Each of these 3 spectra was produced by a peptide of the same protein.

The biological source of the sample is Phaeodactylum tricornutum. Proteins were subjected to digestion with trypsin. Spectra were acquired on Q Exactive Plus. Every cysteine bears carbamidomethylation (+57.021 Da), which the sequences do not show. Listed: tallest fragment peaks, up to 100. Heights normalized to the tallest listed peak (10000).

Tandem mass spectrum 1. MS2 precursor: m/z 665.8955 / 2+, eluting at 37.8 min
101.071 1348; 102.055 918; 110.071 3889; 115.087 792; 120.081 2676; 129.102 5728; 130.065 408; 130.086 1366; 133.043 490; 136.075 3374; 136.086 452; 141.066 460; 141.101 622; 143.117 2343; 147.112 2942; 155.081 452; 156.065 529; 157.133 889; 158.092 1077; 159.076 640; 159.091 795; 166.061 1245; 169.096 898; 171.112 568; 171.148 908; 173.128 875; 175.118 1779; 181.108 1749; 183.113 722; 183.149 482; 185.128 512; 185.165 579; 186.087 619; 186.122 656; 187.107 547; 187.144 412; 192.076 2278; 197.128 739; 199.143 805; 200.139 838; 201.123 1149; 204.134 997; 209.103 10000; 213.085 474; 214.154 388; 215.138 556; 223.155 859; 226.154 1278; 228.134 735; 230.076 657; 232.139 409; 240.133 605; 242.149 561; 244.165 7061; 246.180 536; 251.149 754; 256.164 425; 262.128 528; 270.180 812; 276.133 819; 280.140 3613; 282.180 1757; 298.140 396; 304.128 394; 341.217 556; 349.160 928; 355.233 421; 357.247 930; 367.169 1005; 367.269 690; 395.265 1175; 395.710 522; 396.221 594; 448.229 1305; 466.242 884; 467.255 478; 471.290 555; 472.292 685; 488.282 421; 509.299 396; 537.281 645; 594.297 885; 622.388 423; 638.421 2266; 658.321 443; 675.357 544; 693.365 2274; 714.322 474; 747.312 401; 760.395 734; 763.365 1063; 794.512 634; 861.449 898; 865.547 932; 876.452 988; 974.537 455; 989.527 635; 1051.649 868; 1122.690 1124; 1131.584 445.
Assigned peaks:
  110.071 imm H
  129.102 y1-H2O
  130.086 y1-NH3
  141.066 int AS-H2O
  141.101 int PA-CO
  143.117 int VA-CO
  147.112 y1
  157.133 int AL-CO
  159.076 int AS
  169.096 int PA
  171.112 int VA
  181.108 a2
  185.128 int AL
  187.107 int SV
  197.128 int VP
  209.103 b2
  226.154 y2-H2O
  228.134 int VAG
  244.165 y2
  262.128 b3-H2O
  280.140 b3
  282.180 int PAL
  349.160 b4-H2O
  357.247 y3
  367.169 b4
  395.265 int PALL
  395.710 b9 2+
  448.229 b5-H2O
  466.242 b5
  537.281 b6
  594.297 b7
  638.421 y6
  675.357 b8-H2O
  693.365 b8
  794.512 y8
  861.449 b10
  865.547 y9
  974.537 b11
  1051.649 y11
  1122.690 y12
Potential peptides: {"AHASVAGVPALLPK": "almost certain"}

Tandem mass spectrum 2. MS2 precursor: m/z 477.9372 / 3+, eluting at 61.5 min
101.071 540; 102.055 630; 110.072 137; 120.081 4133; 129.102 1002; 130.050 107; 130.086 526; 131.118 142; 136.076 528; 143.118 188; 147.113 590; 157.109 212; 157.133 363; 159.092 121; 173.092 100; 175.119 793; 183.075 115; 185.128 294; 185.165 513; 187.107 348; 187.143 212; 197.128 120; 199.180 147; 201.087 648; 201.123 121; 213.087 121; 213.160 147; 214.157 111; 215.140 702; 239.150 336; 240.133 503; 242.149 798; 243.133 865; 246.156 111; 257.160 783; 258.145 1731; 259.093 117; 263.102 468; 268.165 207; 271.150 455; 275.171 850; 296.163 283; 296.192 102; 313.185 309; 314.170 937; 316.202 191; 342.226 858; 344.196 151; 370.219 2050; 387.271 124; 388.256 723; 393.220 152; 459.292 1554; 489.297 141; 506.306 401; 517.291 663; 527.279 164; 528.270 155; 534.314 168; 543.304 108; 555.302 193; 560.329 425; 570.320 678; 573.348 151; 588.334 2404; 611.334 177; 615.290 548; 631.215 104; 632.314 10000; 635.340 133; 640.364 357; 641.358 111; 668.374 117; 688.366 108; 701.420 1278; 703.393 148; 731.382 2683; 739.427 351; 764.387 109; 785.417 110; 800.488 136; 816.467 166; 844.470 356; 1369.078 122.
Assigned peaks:
  101.071 imm Q
  102.055 imm E
  120.081 imm F
  129.102 y1-H2O
  130.086 y1-NH3
  147.113 y1
  157.133 int AL-CO
  173.092 int EA-CO
  183.075 int EA-H2O
  185.128 int AL
  185.165 int VI-CO
  201.087 int EA
  213.160 int VI
  215.140 int IE-CO
  242.149 int LQ
  243.133 int IE
  257.160 y2-H2O
  258.145 y2-NH3
  263.102 int FD
  271.150 b2
  275.171 y2
  296.163 int IEA-H2O
  313.185 int ALQ
  314.170 int IEA
  342.226 a3
  370.219 b3
  388.256 y3
  459.292 y4
  517.291 b4
  570.320 y5-H2O
  588.334 y5
  615.290 b5-NH3
  632.314 b5
  701.420 y6
  731.382 b6
  800.488 y7
  816.467 a7
  844.470 b7
Potential peptides: {"RNVFDVIEALQK": "almost certain"}

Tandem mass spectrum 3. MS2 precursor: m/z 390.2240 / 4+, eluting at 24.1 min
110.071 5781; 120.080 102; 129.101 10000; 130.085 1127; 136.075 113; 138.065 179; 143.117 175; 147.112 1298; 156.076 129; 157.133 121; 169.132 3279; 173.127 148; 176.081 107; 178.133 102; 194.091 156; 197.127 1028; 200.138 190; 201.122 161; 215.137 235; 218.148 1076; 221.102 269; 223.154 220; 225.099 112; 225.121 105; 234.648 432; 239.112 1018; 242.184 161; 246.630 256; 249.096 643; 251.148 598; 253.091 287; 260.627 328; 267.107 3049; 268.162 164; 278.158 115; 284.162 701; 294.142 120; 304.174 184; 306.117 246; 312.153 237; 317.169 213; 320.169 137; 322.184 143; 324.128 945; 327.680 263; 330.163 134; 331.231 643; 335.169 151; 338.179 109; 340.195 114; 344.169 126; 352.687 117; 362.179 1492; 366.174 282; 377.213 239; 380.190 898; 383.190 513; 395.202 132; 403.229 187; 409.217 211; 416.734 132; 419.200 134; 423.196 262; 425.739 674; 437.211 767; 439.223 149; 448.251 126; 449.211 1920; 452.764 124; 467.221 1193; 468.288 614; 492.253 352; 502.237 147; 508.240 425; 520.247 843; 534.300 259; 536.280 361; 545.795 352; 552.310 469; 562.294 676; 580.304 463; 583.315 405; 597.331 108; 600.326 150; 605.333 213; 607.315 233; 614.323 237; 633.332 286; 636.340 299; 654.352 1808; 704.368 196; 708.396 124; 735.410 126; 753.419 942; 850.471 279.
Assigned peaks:
  110.071 imm H
  129.101 y1-H2O
  130.085 y1-NH3
  147.112 y1
  169.132 int PV-CO
  197.127 int PV
  200.138 y2-H2O
  201.122 y2-NH3
  218.148 y2
  223.154 int HL-CO
  234.648 y4 2+
  239.112 a2
  242.184 int LK
  249.096 b2-H2O
  251.148 int HL
  253.091 int DH
  267.107 b2
  268.162 int PVA
  284.162 y8 3+
  312.153 int ELS-H2O
  322.184 int HLA
  324.128 int ADH
  327.680 y6 2+
  330.163 int ELS
  331.231 y3
  362.179 b3-H2O
  366.174 int DHL
  377.213 y7 2+
  380.190 b3
  383.190 int PVAD
  403.229 b7 2+
  416.734 y8-H2O 2+
  423.196 int VADH
  425.739 y8 2+
  437.211 int ADHL
  439.223 a4
  449.211 b4-H2O
  452.764 b8 2+
  467.221 b4
  468.288 y4
  520.247 int PVADH
  545.795 b10 2+
  552.310 a5
  562.294 b5-H2O
  580.304 b5
  583.315 y5
  614.323 b11 2+
  633.332 int PVADHL
  636.340 y6-H2O
  654.352 y6
  708.396 b6
  735.410 y7-H2O
  753.419 y7
  850.471 y8
Potential peptides: {"HELSLKPVADHLAK": "almost certain"}

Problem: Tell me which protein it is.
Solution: Phosphoglycerate kinase (PTTT1_LOCUS21198, A0A8J9S5R0).

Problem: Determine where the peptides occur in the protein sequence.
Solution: RNVFDVIEALQK (16-27), HELSLKPVADHLAK (98-111), AHASVAGVPALLPK (181-194).

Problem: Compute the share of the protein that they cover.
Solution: 40 out of 436 residues (9%).